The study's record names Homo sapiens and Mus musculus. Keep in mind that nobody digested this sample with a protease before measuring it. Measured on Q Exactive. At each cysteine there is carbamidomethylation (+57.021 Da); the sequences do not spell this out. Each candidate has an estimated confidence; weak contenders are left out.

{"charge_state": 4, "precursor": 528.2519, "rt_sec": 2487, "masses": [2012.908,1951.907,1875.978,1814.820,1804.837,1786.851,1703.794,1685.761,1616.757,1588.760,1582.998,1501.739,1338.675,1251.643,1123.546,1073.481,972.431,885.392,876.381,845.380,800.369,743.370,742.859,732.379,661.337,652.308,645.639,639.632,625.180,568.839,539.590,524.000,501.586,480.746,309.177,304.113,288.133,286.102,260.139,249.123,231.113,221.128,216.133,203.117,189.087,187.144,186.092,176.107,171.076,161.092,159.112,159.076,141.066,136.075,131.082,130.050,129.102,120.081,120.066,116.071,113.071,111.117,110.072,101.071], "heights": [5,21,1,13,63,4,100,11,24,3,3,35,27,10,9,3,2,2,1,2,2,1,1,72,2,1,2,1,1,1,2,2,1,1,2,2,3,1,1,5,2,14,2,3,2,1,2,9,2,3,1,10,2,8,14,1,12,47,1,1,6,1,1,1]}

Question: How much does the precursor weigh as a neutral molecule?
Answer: Result 2108.978 Da; calc: (m/z − 1.00728) × 4.

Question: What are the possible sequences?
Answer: GTFTSDYSKYLDSRRAQD
Chance of being right: 99%

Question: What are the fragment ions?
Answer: 1703.794 y14, 732.379 y6, 1804.837 y15, 120.081 immonium F, 1501.739 y12, 1338.675 y11, 1616.757 y13, 1951.907 y16, 131.082 a2, 221.128 internal-TF-CO, 159.076 b2, 1251.643 y10, 1123.546 y9, 136.075 immonium Y, 249.123 internal-TF, 161.092 internal-TS-CO, 288.133 b3-H2O, 141.066 b2-H2O, 800.369 y13-NH3²⁺, 304.113 internal-TSD, 189.087 internal-TS, 216.133 internal-SK, 539.590 y13³⁺, 231.113 internal-TF-H2O, 171.076 internal-TS-H2O, 480.746 y8²⁺, 101.071 immonium Q, 286.102 internal-TSD-H2O, 742.859 y12-NH3²⁺